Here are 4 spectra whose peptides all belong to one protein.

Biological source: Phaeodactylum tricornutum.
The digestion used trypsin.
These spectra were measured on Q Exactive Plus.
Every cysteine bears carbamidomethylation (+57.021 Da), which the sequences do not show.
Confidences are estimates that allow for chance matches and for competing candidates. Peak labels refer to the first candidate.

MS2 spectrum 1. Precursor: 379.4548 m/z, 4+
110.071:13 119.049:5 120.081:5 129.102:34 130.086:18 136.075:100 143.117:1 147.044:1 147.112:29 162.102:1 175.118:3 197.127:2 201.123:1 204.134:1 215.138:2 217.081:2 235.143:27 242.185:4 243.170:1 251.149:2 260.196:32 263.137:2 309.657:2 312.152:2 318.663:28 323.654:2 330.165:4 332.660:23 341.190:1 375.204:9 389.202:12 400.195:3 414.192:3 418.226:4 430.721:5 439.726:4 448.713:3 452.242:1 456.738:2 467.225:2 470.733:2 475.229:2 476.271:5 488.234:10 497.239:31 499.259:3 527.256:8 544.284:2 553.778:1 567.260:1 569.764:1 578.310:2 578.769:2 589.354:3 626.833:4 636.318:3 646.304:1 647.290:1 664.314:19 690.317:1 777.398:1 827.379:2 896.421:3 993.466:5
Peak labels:
  147.11 y1 +K
  260.20 y2 +L
  476.27 y4 +TD
  589.35 y5 +L
  456.74 y8++ +GEH
  578.31 y10++ +SR
  626.83 y11++ +P
  418.23 y11+++
  263.14 b2 +VY
  129.10 y1-H2O
  130.09 y1-NH3
  242.19 y2-H2O
  243.17 y2-NH3
  235.14 a2
  197.13 internal-LT-H2O
  215.14 internal-LT
  217.08 internal-TD
  251.15 internal-HL
  312.15 internal-LTD-H2O
  330.17 internal-LTD
  341.19 internal-PSR
  467.23 internal-HLTD
  527.26 internal-PSRGE
  664.31 internal-PSRGEH
  110.07 H immonium
  136.08 Y immonium
Best hit: VYPSRGEHLTDLK (confidence 0.99)

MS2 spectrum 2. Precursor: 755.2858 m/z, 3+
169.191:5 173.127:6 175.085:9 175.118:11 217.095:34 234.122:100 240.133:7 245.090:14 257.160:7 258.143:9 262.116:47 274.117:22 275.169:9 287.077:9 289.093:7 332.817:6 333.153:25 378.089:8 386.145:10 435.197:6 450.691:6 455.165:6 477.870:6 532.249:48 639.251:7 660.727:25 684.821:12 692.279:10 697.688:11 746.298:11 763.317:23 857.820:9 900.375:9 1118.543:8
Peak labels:
  275.17 y2 +QK
  435.20 y3 +C
  532.25 y4 +P
  692.28 y5 +C
  763.32 y6 +A
  900.38 y7 +H
  450.69 y7++
  857.82 y13++
  262.12 b2 +NF
  333.15 b3 +A
  257.16 y2-H2O
  258.14 y2-NH3
  245.09 b2-NH3
  234.12 a2
  289.09 internal-CQ
  378.09 internal-GCC
  386.15 internal-PCQ
Best hit: NFAGCCYDM(+15.99)QTHACPCQK (confidence 0.99)

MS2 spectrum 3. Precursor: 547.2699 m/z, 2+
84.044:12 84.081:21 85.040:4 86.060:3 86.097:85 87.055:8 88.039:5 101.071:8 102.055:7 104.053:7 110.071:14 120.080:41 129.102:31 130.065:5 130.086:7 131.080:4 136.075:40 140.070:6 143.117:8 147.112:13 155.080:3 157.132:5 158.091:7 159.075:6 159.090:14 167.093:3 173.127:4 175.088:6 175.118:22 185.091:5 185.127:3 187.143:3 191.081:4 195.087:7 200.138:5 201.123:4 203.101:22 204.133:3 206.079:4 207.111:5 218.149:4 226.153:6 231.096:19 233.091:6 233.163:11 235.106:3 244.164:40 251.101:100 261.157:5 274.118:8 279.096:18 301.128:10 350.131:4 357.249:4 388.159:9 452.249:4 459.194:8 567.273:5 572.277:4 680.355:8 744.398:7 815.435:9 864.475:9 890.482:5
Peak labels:
  147.11 y1 +K
  244.16 y2 +P
  357.25 y3 +I
  744.40 y6 +SWN
  815.44 y7 +A
  279.10 b2 +DY
  350.13 b3 +A
  129.10 y1-H2O
  130.09 y1-NH3
  226.15 y2-H2O
  88.04 a1
  251.10 a2
  131.08 internal-AS-CO
  159.08 internal-AS
  207.11 internal-YA-CO
  235.11 internal-YA
  274.12 internal-SW
  301.13 internal-WN
  388.16 internal-SWN
  459.19 internal-ASWN
  84.08 K-NH3 immonium
  86.10 L/I immonium
  87.06 N immonium
  136.08 Y immonium
  159.09 W immonium
Best hit: DYASWNIPK (confidence 0.99)
Probably co-isolated: TEALLDSFAK, charge 2, m/z 547.79; its peaks: y2 218.15, b2 231.10, y4 452.25, y5 567.27, y6 680.36, y8 864.48

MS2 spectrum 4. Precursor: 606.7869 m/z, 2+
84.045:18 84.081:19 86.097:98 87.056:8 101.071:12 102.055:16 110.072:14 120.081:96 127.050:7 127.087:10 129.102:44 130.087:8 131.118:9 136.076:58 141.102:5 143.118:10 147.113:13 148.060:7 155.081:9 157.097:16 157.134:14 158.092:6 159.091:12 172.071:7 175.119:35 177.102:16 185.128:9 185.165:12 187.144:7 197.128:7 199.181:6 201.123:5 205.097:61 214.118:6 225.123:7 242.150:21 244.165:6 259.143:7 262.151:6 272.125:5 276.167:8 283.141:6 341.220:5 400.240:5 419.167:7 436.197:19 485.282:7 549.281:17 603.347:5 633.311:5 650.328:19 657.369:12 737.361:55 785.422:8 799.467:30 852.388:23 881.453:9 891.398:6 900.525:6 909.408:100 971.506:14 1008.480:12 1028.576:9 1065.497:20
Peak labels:
  175.12 y1 +R
  276.17 y2 +T
  436.20 y3 +C
  549.28 y4 +I
  650.33 y5 +T
  737.36 y6 +S
  852.39 y7 +D
  909.41 y8 +G
  1008.48 y9 +V
  1065.50 y10 +G
  205.10 b2 +FG
  158.09 y1-NH3
  259.14 y2-NH3
  419.17 y3-NH3
  891.40 y8-H2O
  177.10 a2
  129.10 internal-GV-CO
  157.10 internal-GV
  214.12 internal-GVG
  272.13 internal-VGD
  86.10 L/I immonium
  120.08 F immonium
Best hit: FGVGDSTICTR (confidence 0.99)

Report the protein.
Cell surface protein (PTTT1_LOCUS20250, A0A8J9T4P2).

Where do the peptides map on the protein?
VYPSRGEHLTDLK (103-115), NFAGCCYDMQTHACPCQK (189-206), DYASWNIPK (281-289), FGVGDSTICTR (324-334).

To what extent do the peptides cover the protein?
covered=51; length=409 residues; coverage=12%